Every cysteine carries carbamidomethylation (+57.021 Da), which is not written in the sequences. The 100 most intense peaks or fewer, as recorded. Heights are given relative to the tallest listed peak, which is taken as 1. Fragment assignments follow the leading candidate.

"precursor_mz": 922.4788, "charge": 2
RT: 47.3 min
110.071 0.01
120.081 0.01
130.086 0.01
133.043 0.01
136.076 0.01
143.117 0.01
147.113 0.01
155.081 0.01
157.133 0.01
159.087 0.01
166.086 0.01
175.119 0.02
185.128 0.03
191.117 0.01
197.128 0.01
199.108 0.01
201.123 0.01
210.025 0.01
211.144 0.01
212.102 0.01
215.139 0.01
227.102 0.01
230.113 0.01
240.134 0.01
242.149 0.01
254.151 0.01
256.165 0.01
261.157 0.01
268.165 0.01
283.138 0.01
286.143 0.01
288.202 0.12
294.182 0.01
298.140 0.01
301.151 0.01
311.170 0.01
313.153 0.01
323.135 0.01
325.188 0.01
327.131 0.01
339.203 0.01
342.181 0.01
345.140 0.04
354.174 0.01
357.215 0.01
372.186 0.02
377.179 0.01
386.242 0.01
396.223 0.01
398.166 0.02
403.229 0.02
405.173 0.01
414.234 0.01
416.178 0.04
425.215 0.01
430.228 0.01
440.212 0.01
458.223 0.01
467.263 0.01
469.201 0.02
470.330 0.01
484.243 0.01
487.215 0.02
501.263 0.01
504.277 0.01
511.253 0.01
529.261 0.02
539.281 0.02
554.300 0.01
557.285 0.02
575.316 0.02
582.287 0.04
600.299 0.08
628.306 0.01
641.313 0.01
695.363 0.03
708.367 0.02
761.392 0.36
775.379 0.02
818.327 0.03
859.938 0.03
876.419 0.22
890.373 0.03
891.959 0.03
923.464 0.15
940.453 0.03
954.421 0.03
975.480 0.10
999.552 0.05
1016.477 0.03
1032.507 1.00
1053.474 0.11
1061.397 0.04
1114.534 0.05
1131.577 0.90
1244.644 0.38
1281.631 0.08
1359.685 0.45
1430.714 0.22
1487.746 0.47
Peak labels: 157.133 a_2 | 175.119 y_1 | 185.128 b_2 | 212.102 int. ATG-H2O | 230.113 int. ATG | 256.165 b_3 | 288.202 y_2 | 301.151 int. AATG | 339.203 b_4-H2O | 345.140 int. TGAD | 357.215 b_4 | 386.242 a_5 | 396.223 b_5-H2O | 403.229 y_3 | 414.234 b_5 | 467.263 b_6-H2O | 504.277 y_4 | 557.285 y_10-H2O^2+ | 575.316 y_5 | 582.287 b_7-H2O | 600.299 b_7 | 695.363 b_8-H2O | 761.392 y_6 | 876.419 y_7 | 975.480 y_8 | 1032.507 y_9 | 1131.577 y_10 | 1359.685 y_12 | 1430.714 y_13 | 1487.746 y_14
Leading candidate: IAATGADIVGVDWATDLR (99%)
Modifications: none
Backbone bonds with an ion: 16 of 17
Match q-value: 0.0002
From protein: Uroporphyrinogen decarboxylase (PPAR00522_LOCUS22717, A0A7S0VNL8)
Observed mass: 1842.943 Da
Residues whose order the peaks leave open: I1-A2

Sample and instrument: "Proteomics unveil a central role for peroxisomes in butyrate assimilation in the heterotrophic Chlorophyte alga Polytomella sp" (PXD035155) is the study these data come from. Sample from Polytomella sp. SAG 198.80. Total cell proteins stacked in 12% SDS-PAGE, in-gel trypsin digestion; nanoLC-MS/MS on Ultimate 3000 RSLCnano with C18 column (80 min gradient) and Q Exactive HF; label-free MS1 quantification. Recorded for this sample: strain: SAG 198.80; material: cells; medium: HBP medium with butyrate (1 gC/L); time: exponential growth phase. The peptides come from proteins digested with trypsin. Instrument of acquisition: Q Exactive HF.